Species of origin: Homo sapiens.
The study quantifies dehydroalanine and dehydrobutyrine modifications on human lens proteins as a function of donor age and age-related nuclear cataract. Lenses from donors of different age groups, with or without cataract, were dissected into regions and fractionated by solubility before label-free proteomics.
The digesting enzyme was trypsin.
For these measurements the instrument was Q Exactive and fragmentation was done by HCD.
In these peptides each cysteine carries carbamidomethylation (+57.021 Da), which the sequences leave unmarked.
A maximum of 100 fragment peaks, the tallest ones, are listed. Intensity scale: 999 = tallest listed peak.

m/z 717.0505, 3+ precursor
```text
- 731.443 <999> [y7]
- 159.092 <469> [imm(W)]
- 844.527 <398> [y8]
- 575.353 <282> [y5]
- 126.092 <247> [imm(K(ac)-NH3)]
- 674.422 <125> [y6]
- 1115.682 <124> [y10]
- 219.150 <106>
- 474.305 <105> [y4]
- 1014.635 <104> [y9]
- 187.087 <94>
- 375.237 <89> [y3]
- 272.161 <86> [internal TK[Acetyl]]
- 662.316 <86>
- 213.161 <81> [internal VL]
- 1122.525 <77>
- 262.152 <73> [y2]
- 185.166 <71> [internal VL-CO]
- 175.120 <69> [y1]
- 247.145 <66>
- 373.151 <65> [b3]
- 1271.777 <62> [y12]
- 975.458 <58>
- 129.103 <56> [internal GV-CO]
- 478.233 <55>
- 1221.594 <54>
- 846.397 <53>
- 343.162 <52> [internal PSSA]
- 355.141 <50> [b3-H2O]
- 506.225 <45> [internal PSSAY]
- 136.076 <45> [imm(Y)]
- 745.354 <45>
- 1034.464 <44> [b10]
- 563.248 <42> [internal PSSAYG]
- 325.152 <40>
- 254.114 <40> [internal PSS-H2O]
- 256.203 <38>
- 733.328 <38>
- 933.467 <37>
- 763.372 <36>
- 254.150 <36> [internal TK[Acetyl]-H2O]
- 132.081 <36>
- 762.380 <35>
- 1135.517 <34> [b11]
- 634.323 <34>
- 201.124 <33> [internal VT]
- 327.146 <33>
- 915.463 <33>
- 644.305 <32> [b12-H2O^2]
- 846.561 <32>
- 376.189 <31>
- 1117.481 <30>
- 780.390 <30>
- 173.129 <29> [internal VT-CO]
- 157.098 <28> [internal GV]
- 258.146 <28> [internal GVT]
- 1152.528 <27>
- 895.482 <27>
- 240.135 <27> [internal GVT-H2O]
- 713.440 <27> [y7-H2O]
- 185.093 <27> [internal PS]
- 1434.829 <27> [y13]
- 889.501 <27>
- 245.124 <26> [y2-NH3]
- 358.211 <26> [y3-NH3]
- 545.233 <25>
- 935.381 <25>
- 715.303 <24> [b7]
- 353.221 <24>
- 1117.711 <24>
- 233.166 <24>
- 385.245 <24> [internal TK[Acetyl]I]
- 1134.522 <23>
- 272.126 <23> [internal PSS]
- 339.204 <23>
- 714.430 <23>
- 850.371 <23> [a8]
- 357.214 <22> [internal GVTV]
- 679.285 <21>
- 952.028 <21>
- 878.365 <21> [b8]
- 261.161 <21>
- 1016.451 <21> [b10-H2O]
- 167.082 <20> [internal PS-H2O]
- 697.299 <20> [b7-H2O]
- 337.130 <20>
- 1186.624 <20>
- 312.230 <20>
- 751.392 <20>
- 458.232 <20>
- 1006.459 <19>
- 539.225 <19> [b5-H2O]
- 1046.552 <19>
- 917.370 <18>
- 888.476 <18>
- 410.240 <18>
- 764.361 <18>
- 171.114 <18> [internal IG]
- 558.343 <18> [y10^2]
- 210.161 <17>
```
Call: EGWPSSAYGVTK[Acetyl]IGVTVLSR
Confidence in the match: highly likely, 90%
Modifications: acetylation on K12; Bond coverage: 13 of 19; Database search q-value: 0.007; Protein match: Carbonyl reductase [NADPH] 1 (CBR1, P16152); Position in protein: 187-206; Stretches of unproven order: E1-W3, P4-A7, G9-V10